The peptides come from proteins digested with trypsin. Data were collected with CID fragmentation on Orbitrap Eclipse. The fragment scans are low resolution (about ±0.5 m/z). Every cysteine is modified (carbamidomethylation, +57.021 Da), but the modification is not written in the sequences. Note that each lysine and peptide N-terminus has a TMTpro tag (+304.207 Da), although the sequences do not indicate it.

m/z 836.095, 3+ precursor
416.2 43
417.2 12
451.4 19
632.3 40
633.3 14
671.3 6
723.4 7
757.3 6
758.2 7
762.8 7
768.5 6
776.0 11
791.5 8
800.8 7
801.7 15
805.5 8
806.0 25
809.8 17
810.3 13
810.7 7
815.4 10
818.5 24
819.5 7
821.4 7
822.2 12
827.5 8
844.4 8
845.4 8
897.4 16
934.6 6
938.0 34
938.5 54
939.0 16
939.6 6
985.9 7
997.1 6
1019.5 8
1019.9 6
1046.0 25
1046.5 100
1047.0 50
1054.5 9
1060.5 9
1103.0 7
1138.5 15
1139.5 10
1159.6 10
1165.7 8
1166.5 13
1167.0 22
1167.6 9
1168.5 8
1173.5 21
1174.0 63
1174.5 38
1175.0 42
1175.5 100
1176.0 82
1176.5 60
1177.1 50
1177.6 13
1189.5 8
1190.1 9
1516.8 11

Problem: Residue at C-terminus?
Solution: R, that is, arginine.

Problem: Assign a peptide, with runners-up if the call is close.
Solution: GCVFEYVYLARPDTDIAGR
Match confidence: 0.99
Other candidates: n/a

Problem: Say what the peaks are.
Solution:
1046.5	b15 2+
416.2	y4
632.3	y6
938.0	b13 2+
1167.0	b18 2+
897.4	b5
1138.5	b17 2+
633.3	y6 isotope
417.2	y4 isotope
1159.6	b7
1054.5	y10-NH3
1060.5	b6
827.5	y8-NH3
805.5	y14 2+
844.4	y8
1103.0	b16 2+
768.5	b4
934.6	y16-H2O 2+

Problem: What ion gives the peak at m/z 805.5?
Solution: Assignment for m/z 805.5: y14 2+, i.e. the last 14 residues (YVYLARPDTDIAGR), charge 2+.

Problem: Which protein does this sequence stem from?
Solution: Amidophosphoribosyltransferase (purF, A0A291QBS5), residues 322 to 340.

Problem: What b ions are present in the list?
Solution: b4, b5, b6, b7, b13, b15, b16, b17 and b18.